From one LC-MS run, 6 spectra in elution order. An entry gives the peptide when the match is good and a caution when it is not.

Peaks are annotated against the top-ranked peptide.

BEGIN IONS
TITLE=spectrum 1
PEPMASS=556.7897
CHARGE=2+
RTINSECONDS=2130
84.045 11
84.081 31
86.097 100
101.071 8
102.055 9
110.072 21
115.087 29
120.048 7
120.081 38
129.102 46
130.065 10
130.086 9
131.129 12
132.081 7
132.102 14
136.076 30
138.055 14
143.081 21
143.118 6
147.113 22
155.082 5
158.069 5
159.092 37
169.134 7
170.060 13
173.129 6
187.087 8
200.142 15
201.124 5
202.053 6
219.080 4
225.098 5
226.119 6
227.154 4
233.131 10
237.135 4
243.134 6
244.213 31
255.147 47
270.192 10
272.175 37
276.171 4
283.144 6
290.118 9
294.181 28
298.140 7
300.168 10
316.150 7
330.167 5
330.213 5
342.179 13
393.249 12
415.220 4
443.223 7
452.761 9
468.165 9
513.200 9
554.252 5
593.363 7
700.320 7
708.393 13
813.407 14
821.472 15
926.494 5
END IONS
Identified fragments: 84.045: imm E-H2O | 86.097: imm L/I | 101.071: imm Q | 102.055: imm E | 110.072: imm H | 159.092: imm W | 237.135: y_2-H2O | 255.147: y_2 | 272.175: a_2 | 300.168: b_2 | 342.179: y_3 | 443.223: y_4 | 554.252: y_5-NH3 | 700.320: y_6 | 813.407: y_7 | 926.494: y_8
Top candidate: WLLEQTSHV (very high)
Elemental formula: C51H77N13O15 | Backbone bonds with an ion: 6 of 8 | Precursor neutral mass: 1111.565 Da | Order not shown by the fragments: E4-Q5, H8-V9

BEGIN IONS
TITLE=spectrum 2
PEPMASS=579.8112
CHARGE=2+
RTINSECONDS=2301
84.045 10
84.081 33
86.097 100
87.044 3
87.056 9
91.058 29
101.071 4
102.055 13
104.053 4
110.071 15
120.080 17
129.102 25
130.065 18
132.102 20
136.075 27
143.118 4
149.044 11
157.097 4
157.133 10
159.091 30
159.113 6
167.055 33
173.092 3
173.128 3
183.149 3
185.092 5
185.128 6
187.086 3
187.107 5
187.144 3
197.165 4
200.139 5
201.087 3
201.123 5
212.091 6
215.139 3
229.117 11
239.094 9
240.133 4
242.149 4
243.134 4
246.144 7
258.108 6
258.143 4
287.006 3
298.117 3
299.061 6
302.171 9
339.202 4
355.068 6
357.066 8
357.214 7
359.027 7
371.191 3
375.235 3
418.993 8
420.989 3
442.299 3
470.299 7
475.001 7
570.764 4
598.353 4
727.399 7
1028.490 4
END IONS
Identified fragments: 84.045: imm E-H2O | 84.081: imm K-NH3 | 86.097: imm L/I | 87.056: imm N | 101.071: imm Q | 102.055: imm E | 132.102: y_1 | 159.091: imm W | 229.117: y_2-NH3 | 240.133: b_2-H2O | 246.144: y_2 | 258.143: b_2 | 339.202: b_3-H2O | 357.214: b_3 | 371.191: internal IQE | 442.299: a_4 | 470.299: b_4 | 598.353: b_5 | 727.399: b_6
Top candidate: KEVIQEWNL (very high)
Elemental formula: C53H83N13O16 | Backbone bonds with an ion: 7 of 8 | Precursor neutral mass: 1157.608 Da | Order not shown by the fragments: K1-E2

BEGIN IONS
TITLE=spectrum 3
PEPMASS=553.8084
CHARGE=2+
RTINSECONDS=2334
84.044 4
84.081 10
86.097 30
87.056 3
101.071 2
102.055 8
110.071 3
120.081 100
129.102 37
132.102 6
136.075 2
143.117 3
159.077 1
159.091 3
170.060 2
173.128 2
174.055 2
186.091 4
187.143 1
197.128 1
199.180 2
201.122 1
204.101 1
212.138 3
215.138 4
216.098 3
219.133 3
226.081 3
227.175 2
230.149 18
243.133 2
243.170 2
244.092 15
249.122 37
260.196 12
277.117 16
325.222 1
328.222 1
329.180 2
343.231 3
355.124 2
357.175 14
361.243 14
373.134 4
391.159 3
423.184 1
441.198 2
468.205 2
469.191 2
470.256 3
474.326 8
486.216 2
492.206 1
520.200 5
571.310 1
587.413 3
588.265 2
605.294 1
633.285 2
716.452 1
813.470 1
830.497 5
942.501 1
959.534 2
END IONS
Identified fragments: 84.044: imm E-H2O | 84.081: imm K-NH3 | 86.097: imm L/I | 87.056: imm N | 102.055: imm E | 120.081: imm F | 132.102: y_1 | 187.143: internal IT-CO | 197.128: internal IT-H2O | 199.180: internal LI-CO | 212.138: internal TK-H2O | 215.138: internal IT | 216.098: internal EN-CO | 226.081: internal EN-H2O | 227.175: internal LI | 230.149: internal TK | 243.133: internal EL | 243.170: y_2-NH3 | 244.092: internal EN | 249.122: a_2 | 260.196: y_2 | 277.117: b_2 | 328.222: internal LIT | 343.231: y_3-H2O | 355.124: internal ENE-H2O | 357.175: internal NEL | 361.243: y_3 | 373.134: internal ENE | 391.159: b_3 | 470.256: internal NELI | 474.326: y_4 | 486.216: internal ENEL | 492.206: a_4 | 520.200: b_4 | 587.413: y_5 | 605.294: a_5 | 633.285: b_5 | 716.452: y_6 | 813.470: y_7-NH3 | 830.497: y_7 | 942.501: y_8-NH3 | 959.534: y_8
Top candidate: FENELITKL (low) / FENEIITKL (low)
Precursor neutral mass: 1105.602 Da

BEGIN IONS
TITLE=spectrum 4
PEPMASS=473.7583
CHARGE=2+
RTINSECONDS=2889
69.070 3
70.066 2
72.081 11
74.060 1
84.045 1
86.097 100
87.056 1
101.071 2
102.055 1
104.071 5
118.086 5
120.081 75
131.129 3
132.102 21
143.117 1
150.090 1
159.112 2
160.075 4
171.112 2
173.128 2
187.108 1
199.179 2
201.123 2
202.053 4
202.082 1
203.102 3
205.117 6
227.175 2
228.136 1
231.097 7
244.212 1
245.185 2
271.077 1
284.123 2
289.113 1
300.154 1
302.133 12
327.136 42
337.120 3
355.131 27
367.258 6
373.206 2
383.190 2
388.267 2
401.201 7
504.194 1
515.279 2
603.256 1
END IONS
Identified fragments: 72.081: imm V | 74.060: a_1 | 84.045: imm E-H2O | 86.097: imm L/I | 102.055: imm E | 132.102: y_1 | 143.117: internal AV-CO | 171.112: internal AV | 173.128: internal SI-CO | 201.123: internal SI | 203.102: a_2 | 227.175: y_2-H2O | 231.097: b_2 | 245.185: y_2 | 284.123: b_3-H2O | 300.154: internal EAV | 302.133: b_3 | 373.206: a_4 | 383.190: b_4-H2O | 401.201: b_4
Top candidate: TEAVVDSIL (very high)
Elemental formula: C41H71N9O16 | Backbone bonds with an ion: 5 of 8 | Precursor neutral mass: 945.502 Da | Order not shown by the fragments: T1-E2, V5-S7

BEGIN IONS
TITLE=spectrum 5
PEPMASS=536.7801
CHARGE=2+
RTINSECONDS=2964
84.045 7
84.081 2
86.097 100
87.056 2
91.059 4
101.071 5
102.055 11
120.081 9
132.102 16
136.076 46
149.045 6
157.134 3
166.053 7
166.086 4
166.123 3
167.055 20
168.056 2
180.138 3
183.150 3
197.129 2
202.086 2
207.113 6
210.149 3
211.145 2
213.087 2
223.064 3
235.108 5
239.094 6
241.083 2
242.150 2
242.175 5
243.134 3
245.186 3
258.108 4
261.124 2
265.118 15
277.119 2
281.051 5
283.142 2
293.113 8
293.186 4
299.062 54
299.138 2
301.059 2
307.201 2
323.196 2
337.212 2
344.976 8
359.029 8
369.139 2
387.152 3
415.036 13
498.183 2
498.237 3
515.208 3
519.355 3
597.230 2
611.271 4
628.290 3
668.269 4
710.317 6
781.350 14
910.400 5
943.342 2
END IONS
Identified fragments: 84.045: imm E-H2O | 86.097: imm L/I | 101.071: a_1 | 102.055: imm E | 132.102: y_1 | 241.083: b_2-NH3 | 245.186: y_2 | 258.108: b_2 | 369.139: b_3-H2O | 387.152: b_3 | 498.183: b_4-NH3 | 515.208: b_4 | 611.271: b_5-NH3 | 628.290: b_5
Top candidate: QEEQLEAIL (very high)
Elemental formula: C46H77N11O18 | Backbone bonds with an ion: 6 of 8 | Precursor neutral mass: 1071.546 Da | Order not shown by the fragments: Q1-E2, E6-A7

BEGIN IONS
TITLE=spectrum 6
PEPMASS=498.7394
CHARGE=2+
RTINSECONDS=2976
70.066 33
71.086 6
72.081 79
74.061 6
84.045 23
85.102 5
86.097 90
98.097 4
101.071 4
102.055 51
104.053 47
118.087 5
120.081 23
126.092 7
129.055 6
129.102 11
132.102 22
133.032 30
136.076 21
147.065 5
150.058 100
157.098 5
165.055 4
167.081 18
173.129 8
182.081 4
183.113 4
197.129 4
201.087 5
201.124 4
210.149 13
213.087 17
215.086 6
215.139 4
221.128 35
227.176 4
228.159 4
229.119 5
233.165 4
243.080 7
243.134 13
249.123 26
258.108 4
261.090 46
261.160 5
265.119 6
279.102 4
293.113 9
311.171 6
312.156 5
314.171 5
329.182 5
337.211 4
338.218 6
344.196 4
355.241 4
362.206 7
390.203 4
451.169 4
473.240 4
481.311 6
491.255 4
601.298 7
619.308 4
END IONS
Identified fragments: 72.081: imm V | 74.061: a_1 | 84.045: imm E-H2O | 86.097: imm L/I | 102.055: imm E | 104.053: imm M | 120.081: imm F | 129.102: internal GV-CO | 150.058: y_1 | 157.098: internal GV | 201.087: internal EA | 201.124: internal VE-CO | 215.139: internal LE-CO | 221.128: a_2 | 229.119: internal VE | 233.165: internal FL-CO | 243.134: internal LE | 249.123: b_2 | 258.108: internal EAG | 261.090: y_2-H2O | 261.160: internal FL | 279.102: y_2 | 314.171: internal LEA | 344.196: b_3-H2O | 362.206: b_3 | 390.203: internal FLE | 473.240: b_4-H2O | 491.255: b_4 | 601.298: b_6-H2O | 619.308: b_6
Top candidate: TFLEAGVEM (very high)
Elemental formula: C44H69N9O15S | Backbone bonds with an ion: 6 of 8 | Precursor neutral mass: 995.464 Da | Order not shown by the fragments: T1-F2, A5-G6

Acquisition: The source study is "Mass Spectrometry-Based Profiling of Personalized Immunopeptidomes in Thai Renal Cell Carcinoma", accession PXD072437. The biological material was derived from Homo sapiens. Which protease was used? None; the peptides were measured undigested. Instrument: Q Exactive HF.